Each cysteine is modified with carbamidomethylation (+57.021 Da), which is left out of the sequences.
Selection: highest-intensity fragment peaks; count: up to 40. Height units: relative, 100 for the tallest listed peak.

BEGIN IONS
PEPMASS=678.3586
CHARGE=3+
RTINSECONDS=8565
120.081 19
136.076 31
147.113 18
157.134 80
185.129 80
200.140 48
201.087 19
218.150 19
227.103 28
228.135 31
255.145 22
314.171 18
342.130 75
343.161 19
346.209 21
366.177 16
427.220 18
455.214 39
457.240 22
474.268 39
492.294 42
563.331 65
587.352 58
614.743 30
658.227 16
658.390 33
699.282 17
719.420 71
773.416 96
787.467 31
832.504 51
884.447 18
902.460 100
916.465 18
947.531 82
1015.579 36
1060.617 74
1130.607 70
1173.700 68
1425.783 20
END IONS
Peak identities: 492.294 = y4+, 563.331 = y5+ +A, 719.420 = y7+ +GV, 832.504 = y8+ +I, 947.531 = y9+ +D, 474.268 = y9++, 1060.617 = y10+ +I, 1173.700 = y11+ +L, 587.352 = y11++, 1425.783 = y13+ +N(deam)H, 185.129 = b2+ +IA, 314.171 = b3+ +E, 916.465 = y16-NH3++, 157.134 = a2+, 201.087 = int AE, 228.135 = int GVA, 366.177 = int N(deam)HL, 120.081 = imm(F), 136.076 = imm(Y)
Interpretation: IAEYMN(deam)HLIDIGVAGFRI 50%; else IAEYMN(deam)HLIDIGVAGFRL 50%

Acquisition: The origin of the sample is Homo sapiens. The sample: material: stimulated saliva; extract: LysC and trypsin digest; method: nano-LC C18 reversed phase, Q Exactive HF, top12 DDA HCD. Method used for fragmentation: HCD.